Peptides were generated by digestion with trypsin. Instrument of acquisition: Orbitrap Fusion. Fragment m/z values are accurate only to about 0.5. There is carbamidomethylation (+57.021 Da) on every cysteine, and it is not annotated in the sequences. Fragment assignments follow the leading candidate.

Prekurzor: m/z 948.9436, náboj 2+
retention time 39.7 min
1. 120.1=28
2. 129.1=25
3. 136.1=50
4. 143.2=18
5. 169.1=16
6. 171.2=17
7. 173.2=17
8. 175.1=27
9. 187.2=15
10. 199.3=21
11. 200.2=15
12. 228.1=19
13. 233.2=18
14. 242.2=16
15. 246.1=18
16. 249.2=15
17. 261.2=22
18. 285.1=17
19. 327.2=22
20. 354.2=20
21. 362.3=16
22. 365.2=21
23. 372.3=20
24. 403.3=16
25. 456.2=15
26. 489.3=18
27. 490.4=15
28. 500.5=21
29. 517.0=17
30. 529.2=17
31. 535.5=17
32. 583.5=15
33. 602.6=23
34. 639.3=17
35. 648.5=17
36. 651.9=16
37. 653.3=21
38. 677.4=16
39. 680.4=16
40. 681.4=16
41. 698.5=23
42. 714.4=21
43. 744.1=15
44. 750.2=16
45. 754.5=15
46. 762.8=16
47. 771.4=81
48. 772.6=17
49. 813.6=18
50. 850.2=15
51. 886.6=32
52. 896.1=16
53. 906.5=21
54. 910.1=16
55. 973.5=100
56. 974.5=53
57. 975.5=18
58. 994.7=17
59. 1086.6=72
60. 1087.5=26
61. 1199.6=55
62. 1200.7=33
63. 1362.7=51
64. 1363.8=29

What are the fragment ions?
mz,ion
175.1,y1
714.4,y6
771.4,y7
886.6,y8
973.5,y9
1086.6,y10
1199.6,y11
1362.7,y12
171.2,b2
285.1,b3
372.3,b4
535.5,b5
698.5,b6
354.2,b4-18
680.4,b6-18
906.5,b8-18
143.2,a2
754.5,y7-17 or y13-18(2+)
136.1,imm Y
772.6,y7 isotope
974.5,y9 isotope
1087.5,y10 isotope
1200.7,y11 isotope
1363.8,y12 isotope

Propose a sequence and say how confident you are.
GINSYYLISDGGTMSYR
Est. probability: 0.99

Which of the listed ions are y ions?
y1, y6, y7, y8, y9, y10, y11 and y12.

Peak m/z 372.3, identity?
m/z 372.3 corresponds to b4, i.e. the first 4 residues (GINS), charge 1+.